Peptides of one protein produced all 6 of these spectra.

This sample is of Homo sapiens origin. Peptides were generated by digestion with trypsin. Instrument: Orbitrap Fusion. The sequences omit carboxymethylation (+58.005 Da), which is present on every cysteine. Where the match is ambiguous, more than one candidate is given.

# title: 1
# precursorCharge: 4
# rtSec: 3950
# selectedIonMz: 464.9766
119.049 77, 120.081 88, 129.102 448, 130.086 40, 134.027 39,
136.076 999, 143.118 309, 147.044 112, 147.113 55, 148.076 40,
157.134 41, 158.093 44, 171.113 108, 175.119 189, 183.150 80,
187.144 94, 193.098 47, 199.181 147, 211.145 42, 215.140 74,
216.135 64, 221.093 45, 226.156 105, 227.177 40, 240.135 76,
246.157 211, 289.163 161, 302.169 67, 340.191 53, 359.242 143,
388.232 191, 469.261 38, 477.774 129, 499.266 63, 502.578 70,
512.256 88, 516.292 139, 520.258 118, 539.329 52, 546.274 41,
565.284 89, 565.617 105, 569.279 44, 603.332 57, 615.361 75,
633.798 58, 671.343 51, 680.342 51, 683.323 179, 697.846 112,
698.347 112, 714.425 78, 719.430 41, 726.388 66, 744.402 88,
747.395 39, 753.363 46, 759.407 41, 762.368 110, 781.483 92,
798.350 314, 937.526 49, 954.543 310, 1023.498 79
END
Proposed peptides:
1. YGLEKENPKDYCIAR (prob. 99%)
Annotated peaks: y1 175.119, y2 246.157, y3 359.242, y4 520.258, y5 683.323, y6 798.350, y8 1023.498, y8^2+ 512.256, y9^2+ 569.279, y10^2+ 633.798, y11^2+ 697.846, y12^2+ 762.368, y13^3+ 546.274, y14^3+ 565.284, b2 221.093, y1-NH3 158.093, y12-H2O^2+ 753.363, a2 193.098, internal-GL-CO 143.118, internal-GL 171.113, internal-PK 226.156, imm(Y) 136.076, y14^3+ iso1 565.617, y11^2+ iso1 698.347

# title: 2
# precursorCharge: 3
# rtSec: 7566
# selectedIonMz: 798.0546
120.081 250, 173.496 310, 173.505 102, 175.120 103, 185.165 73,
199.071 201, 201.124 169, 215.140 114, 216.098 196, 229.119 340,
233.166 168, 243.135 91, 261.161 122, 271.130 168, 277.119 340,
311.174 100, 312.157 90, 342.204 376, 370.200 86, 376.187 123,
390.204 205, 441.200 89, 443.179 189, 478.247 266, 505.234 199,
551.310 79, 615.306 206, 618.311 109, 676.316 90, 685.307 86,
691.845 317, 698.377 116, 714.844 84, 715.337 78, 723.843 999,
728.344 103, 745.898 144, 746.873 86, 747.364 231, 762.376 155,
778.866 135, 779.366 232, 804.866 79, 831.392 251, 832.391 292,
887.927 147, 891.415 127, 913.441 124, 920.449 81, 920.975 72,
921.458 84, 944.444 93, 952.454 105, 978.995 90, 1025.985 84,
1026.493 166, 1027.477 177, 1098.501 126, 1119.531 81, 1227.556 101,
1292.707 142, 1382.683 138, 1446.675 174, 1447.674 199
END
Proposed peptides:
1. LDLFEISQPTEDLEFHGVM[Oxidation]R (prob. 99%)
Annotated peaks: y1 175.120, y4 478.247, y5 615.306, y6 762.376, y7 891.415, y9 1119.531, y12 1446.675, y12^2+ 723.843, y14^2+ 831.392, y15^2+ 887.927, y16^2+ 952.454, y17^2+ 1025.985, b2 229.119, b3 342.204, b5 618.311, y5-CH4SO 551.310, y6-CH4SO 698.377, y12-CH4SO 1382.683, y12-CH4SO^2+ 691.845, y12-H2O^2+ 714.844, y12-NH3^2+ 715.337, y13-H2O^2+ 778.866, y13-NH3^2+ 779.366, y16-CH4SO^2+ 920.449, a2 201.124, internal-EI-CO 215.140, internal-SQ 216.098, internal-LF-CO 233.166, internal-EI 243.135, internal-LF 261.161, internal-FE 277.119, internal-DLF 376.187, internal-LFE 390.204, internal-PTED 443.179, internal-DLFE 505.234, internal-PTEDLE 685.307, imm(F) 120.081, y17^2+ iso1 1026.493, y12 iso1 1447.674

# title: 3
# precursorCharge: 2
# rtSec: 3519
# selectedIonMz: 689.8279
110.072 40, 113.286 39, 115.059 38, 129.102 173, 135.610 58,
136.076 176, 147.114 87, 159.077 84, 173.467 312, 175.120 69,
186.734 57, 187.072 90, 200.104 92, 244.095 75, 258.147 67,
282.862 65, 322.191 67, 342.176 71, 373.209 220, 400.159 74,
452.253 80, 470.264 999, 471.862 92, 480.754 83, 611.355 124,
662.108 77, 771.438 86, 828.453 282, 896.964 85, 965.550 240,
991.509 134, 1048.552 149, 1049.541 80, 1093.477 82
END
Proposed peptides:
1. ADGSGYGSTLPPEK (prob. 99%)
Annotated peaks: y1 147.114, y3 373.209, y4 470.264, y7 771.438, y8 828.453, y9 991.509, y10 1048.552, b2 187.072, b3 244.095, y1-H2O 129.102, y2-H2O 258.147, y4-H2O 452.253, a2 159.077, imm(Y) 136.076

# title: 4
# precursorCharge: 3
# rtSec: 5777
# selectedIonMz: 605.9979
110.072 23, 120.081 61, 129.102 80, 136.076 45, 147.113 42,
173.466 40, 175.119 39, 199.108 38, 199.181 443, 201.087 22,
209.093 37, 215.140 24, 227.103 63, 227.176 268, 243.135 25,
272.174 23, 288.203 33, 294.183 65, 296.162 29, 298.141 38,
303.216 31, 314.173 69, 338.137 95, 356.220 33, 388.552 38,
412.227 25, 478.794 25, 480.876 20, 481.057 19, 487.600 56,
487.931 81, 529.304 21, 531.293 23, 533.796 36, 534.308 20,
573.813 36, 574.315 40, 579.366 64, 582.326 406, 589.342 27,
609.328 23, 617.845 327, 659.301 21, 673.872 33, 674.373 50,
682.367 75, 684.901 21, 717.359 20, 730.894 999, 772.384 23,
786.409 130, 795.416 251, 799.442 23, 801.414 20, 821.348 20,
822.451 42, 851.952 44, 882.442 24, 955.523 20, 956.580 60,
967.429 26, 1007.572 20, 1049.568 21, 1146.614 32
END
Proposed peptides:
1. LLEPEAPGLCRPPLPR (prob. 99%)
Annotated peaks: y1 175.119, y2 272.174, y5 579.366, y9^2+ 533.796, y10^2+ 582.326, y11^2+ 617.845, y12^2+ 682.367, y13^2+ 730.894, y13^3+ 487.600, y14^2+ 795.416, y15^2+ 851.952, b2 227.176, b3 356.220, y9-NH3 1049.568, y10-NH3 1146.614, y10-NH3^2+ 573.813, y11-NH3^2+ 609.328, y14-H2O^2+ 786.409, a2 199.181, internal-EP-CO 199.108, internal-EA 201.087, internal-EP-H2O 209.093, internal-LE-CO 215.140, internal-EP 227.103, internal-LE 243.135, internal-PEA 298.141, y13^3+ iso1 487.931, y10-NH3^2+ iso1 574.315

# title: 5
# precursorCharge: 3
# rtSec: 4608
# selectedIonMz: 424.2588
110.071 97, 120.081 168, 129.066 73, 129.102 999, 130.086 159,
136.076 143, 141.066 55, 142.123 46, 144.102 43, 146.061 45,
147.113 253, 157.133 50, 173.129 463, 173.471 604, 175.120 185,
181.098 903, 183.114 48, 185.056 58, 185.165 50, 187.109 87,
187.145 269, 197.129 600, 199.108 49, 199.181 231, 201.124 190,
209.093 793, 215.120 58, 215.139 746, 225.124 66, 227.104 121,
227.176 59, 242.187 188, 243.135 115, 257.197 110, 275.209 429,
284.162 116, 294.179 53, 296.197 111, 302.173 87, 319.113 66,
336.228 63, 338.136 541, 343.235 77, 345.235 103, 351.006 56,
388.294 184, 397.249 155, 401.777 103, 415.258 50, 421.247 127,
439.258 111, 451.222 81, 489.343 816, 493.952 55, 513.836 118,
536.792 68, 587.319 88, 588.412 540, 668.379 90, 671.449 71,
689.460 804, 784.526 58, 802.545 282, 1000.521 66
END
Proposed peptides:
1. EPEIITVTLKK (prob. 99%)
Annotated peaks: y1 147.113, y2 275.209, y3 388.294, y4 489.343, y5 588.412, y6 689.460, y6^2+ 345.235, y7 802.545, y7^2+ 401.777, b2 227.104, y1-H2O 129.102, y1-NH3 130.086, y2-H2O 257.197, y6-H2O 671.449, y6-H2O^2+ 336.228, y7-H2O 784.526, y9-H2O^2+ 513.836, b2-H2O 209.093, b3-H2O 338.136, b4-H2O 451.222, a2 199.108, internal-TV-CO 173.129, internal-TV-H2O 183.114, internal-IT-CO 187.145, internal-IT-H2O 197.129, internal-II-CO 199.181, internal-TV 201.124, internal-IT 215.139, internal-EI-H2O 225.124, internal-II 227.176, internal-LK 242.187, internal-EI 243.135, internal-TVT-H2O 284.162, internal-TVT 302.173, internal-TLK 343.235, internal-ITVT 415.258

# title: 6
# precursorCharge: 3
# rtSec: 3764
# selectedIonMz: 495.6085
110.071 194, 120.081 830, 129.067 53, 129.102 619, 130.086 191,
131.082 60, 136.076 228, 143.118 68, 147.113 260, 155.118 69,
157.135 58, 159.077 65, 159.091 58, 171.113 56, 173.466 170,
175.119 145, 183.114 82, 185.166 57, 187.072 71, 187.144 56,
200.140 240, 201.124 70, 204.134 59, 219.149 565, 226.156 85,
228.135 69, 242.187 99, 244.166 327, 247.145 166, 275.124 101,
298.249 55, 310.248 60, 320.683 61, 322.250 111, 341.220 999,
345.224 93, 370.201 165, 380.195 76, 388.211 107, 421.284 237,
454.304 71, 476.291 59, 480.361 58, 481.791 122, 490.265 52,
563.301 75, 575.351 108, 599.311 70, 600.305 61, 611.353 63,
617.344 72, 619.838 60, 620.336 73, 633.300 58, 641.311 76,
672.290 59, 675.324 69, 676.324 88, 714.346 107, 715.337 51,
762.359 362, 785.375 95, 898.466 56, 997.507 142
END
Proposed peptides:
1. FVLKNENDAIPPK (prob. 99%)
Annotated peaks: y1 147.113, y2 244.166, y3 341.220, y3^2+ 171.113, y4 454.304, y9 997.507, y10^2+ 563.301, y11^2+ 619.838, b2 247.145, y1-H2O 129.102, y1-NH3 130.086, y2-H2O 226.156, a2 219.149, internal-DA-CO 159.077, internal-DA 187.072, internal-LK 242.187, imm(F) 120.081, y11^2+ iso1 620.336

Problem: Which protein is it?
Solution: Afadin (AFDN, P55196).